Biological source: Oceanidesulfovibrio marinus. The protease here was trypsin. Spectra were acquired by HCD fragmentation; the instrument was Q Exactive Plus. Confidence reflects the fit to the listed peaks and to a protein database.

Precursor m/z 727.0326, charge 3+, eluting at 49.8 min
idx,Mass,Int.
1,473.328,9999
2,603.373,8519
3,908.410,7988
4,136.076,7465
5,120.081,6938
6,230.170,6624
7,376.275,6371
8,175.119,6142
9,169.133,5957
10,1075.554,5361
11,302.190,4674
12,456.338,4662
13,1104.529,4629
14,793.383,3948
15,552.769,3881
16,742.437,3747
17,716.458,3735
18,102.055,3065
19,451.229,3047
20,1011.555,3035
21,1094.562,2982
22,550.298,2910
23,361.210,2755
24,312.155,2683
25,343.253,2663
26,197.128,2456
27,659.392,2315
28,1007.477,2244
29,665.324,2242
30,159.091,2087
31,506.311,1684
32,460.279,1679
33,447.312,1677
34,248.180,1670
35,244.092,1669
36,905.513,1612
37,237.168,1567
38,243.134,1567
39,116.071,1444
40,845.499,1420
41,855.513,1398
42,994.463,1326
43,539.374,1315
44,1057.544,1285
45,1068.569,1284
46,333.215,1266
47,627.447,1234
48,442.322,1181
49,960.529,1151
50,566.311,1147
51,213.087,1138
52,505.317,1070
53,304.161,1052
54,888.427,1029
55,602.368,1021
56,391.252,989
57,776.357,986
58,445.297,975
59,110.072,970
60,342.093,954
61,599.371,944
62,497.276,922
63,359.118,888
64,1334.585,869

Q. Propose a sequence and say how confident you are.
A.
1) [TMT6plex]-ILM[Oxidation]LEDDPVDQDVFER, 99%

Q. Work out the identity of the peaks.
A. b3+ = 603.373, y7+ = 908.410, F immonium = 120.081, tag ion = 230.170, y1+ = 175.119, int PV-CO = 169.133, b7+ = 1075.554, b2+ = 456.338, y9+ = 1104.529, y6+ = 793.383, y9++ = 552.769, b4+ = 716.458, E immonium = 102.055, y3+ = 451.229, b7-CH4SO+ = 1011.555, y4+ = 550.298, int DPV = 312.155, b1+ = 343.253, int PV = 197.128, y8+ = 1007.477, y5+ = 665.324, int DQ = 244.092, int LE = 243.134, b5+ = 845.499, b3-CH4SO+ = 539.374, b7-H2O+ = 1057.544, b6+ = 960.529, int DP = 213.087, y2+ = 304.161, y6-NH3+ = 776.357, int DQD = 359.118, y11+ = 1334.585

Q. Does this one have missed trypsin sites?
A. None.

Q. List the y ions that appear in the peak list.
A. y1, y2, y3, y4, y5, y6, y7, y8, y9 and y11.

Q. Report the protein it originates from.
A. PAS domain S-box protein (E8L03_20440, A0ABX6NND6), residues 7 to 22; it is shared, with other genes numbering 1.